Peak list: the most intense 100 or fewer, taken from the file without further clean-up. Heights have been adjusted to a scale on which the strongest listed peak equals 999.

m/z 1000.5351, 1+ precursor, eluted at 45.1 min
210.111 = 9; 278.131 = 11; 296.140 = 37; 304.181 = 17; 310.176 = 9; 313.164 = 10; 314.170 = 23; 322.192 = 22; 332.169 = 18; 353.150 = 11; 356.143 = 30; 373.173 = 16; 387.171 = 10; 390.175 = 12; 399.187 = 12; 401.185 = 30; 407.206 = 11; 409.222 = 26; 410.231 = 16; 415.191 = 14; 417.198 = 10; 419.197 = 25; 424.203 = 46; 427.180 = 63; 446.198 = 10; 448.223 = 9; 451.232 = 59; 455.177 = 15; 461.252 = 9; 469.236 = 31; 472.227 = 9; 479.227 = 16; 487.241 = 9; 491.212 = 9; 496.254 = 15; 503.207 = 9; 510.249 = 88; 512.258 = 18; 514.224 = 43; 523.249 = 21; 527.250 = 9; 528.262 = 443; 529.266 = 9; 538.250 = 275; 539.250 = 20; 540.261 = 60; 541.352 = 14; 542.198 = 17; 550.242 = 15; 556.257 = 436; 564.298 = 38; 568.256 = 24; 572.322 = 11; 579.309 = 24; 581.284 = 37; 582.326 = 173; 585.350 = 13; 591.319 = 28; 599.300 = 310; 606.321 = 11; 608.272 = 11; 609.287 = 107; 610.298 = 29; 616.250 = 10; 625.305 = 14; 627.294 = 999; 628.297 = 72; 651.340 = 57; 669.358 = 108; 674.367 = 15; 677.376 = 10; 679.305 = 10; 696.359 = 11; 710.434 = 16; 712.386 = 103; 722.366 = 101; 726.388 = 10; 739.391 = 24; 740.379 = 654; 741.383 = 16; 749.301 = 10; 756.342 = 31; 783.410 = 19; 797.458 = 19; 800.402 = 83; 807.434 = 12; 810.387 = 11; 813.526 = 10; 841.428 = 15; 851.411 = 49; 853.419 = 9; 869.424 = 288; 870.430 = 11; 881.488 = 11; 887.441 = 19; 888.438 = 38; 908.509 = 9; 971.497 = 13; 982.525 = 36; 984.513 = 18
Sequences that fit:
* SLMSHAIEL, 0.99
Mods: none; Theoretical neutral mass: 999.5059 Da; Share of listed intensity explained: 79%; Cleavages seen: 7 of 8; Source protein: Phospholipase A-2-activating protein (PLAA, Q9Y263); Taxon: Homo sapiens; Measured neutral mass: 999.528 Da; Residues the ladder does not order: S1-L2
Peak assignments:
int SHA-H2O: 278.13
int SHA: 296.14
int AIE: 314.17
int HAI: 322.19
b3: 332.17
int MSH: 356.14
b4-H2O: 401.19
int SHAI: 409.22
b4: 419.20
int MSHA: 427.18
int HAIE: 451.23
a5: 528.26
a5 isotope: 529.27
b5-H2O: 538.25
b5-H2O isotope: 539.25
b5: 556.26
y5: 582.33
a6: 599.30
b6-H2O: 609.29
b6-H2O isotope: 610.30
b6: 627.29
b6 isotope: 628.30
y6: 669.36
a7: 712.39
b7-H2O: 722.37
b7: 740.38
b7 isotope: 741.38
y7: 800.40
a8: 841.43
b8-H2O: 851.41
b8: 869.42
b8 isotope: 870.43

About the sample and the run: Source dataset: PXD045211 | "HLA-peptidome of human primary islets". Derived from Homo sapiens. The sample: material: pancreatic islets; clinical group: non-diabetic donor; treatment: none (untreated); extract: HLA class I-bound peptides (W6/32 immunoprecipitation). Measurement was carried out with no protease digestion. Data acquired on timsTOF SCP.